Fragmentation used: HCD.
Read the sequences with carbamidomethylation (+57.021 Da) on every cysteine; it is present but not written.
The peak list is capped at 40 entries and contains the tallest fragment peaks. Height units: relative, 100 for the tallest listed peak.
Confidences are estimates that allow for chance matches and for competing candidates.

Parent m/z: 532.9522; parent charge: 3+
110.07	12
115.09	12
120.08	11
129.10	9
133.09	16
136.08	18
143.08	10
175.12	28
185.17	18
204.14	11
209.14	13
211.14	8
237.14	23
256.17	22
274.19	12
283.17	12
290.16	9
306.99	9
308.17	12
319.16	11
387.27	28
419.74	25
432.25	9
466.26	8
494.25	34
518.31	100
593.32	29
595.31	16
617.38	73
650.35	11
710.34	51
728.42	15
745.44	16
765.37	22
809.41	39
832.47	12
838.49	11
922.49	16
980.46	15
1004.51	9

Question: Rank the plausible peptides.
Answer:
#1 HVAWVGDSQVMLVR 0.99

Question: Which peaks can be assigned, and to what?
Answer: 518.31 (y(4)+), 617.38 (y(5)+), 494.25 (b(4)+), 593.32 (b(5)+), 387.27 (y(3)+), 175.12 (y(1)+), 237.14 (b(2)+), 765.37 (b(7)+), 745.44 (y(6)+), 728.42 (y(6)-NH3+), 980.46 (b(9)+), 209.14 (a(2)+), 274.19 (y(2)+), 308.17 (b(3)+), 110.07 (immonium H), 832.47 (y(7)+), 650.35 (b(6)+), 290.16 (b(3)-H2O+), 466.26 (a(4)+)